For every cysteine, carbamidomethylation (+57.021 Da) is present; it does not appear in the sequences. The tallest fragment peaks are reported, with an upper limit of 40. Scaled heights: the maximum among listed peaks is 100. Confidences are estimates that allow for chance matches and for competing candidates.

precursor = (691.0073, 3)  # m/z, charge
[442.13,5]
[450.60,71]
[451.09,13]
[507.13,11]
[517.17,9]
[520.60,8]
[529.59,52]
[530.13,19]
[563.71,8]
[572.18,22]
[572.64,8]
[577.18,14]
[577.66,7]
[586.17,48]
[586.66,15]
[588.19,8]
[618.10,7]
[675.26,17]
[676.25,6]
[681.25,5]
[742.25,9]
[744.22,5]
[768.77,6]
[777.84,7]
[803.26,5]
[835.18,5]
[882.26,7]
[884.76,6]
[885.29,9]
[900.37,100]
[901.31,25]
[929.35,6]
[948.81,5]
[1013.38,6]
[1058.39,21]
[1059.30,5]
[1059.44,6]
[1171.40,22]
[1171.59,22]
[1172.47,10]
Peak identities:
450.60,y8 2+
507.13,y9 2+
517.17,y4
529.59,b9 2+
572.18,y10 2+
577.18,b10-H2O 2+
586.17,b10 2+
588.19,y5
675.26,y6
676.25,y6 isotope
742.25,b13 2+
744.22,b6
768.77,b14-H2O 2+
777.84,b14 2+
803.26,y7
885.29,b16 2+
900.37,y8
901.31,y8 isotope
929.35,b8
1013.38,y9
1058.39,b9
1059.30,b9 isotope
1171.40,b10
Possible peptides: {"RSLEEEGQELPQSADVQR": 0.99}
Modified residues: none
Formula: C84H139N27O34
Theoretical neutral mass: 2069.9978 Da
Error: +1.1 ppm
Matched intensity: 76%
Bonds covered: 9 of 17
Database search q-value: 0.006
Protein match: Nestin (NES, P48681)
Location: 933-950
Taxon: Homo sapiens
Measured neutral mass: 2070.000 Da
Peptide ends: one end was not made by the enzyme
Order not shown by the fragments: R1-E6, G7-Q8, D15-V16, Q17-R18

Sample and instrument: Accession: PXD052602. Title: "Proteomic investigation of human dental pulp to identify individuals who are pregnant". Species sampled: Homo sapiens. Recorded for this sample: material: dental pulp. The protease here was trypsin. The measurements used LTQ Orbitrap Elite as the mass spectrometer and CID for fragmentation. Fragment tolerance: 0.5 m/z.